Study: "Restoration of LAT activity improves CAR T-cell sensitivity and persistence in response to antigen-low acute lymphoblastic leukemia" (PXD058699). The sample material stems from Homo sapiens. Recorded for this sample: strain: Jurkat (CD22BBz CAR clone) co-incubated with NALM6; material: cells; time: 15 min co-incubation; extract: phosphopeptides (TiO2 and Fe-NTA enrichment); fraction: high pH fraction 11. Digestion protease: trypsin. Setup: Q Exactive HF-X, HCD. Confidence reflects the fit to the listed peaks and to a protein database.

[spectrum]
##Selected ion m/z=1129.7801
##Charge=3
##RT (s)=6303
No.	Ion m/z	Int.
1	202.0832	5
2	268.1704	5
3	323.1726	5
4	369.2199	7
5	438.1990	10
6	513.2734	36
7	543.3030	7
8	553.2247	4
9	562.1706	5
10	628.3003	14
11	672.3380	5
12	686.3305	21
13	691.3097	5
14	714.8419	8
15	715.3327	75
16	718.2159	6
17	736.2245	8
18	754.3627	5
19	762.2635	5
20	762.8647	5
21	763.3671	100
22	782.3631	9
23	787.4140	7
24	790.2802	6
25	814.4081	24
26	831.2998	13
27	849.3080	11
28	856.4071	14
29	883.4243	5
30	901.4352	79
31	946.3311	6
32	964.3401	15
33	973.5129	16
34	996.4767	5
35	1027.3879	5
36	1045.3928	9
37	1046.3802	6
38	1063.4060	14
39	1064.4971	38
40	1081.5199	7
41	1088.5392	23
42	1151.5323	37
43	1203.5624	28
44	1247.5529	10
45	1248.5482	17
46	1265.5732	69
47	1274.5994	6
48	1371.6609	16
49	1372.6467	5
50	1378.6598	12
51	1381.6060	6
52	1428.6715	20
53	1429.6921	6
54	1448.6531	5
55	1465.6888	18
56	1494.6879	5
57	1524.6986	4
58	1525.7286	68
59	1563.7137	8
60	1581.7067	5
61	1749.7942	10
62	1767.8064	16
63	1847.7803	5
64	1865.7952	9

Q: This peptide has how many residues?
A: A total of 31 residues.

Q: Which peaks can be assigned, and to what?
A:
* 202.0832 = NS internal
* 268.1704 = y2
* 369.2199 = y3
* 513.2734 = y5
* 628.3003 = y6
* 715.3327 = y7
* 718.2159 = b7-18
* 736.2245 = b7
* 814.4081 = y8
* 831.2998 = b8-18
* 849.3080 = b8
* 883.4243 = y9-18
* 901.4352 = y9
* 946.3311 = b9-18
* 964.3401 = b9
* 1045.3928 = b10-18
* 1063.4060 = b10
* 1064.4971 = y10
* 1151.5323 = y11
* 1247.5529 = y12-18
* 1248.5482 = y12-17
* 1265.5732 = y12
* 1378.6598 = y13
* 1448.6531 = y14-17
* 1465.6888 = y14

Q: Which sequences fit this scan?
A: SSSEDDDLDVES[Phospho]DFDDASINSYSVSDGSTSR[Label:13C(6)]
How sure: high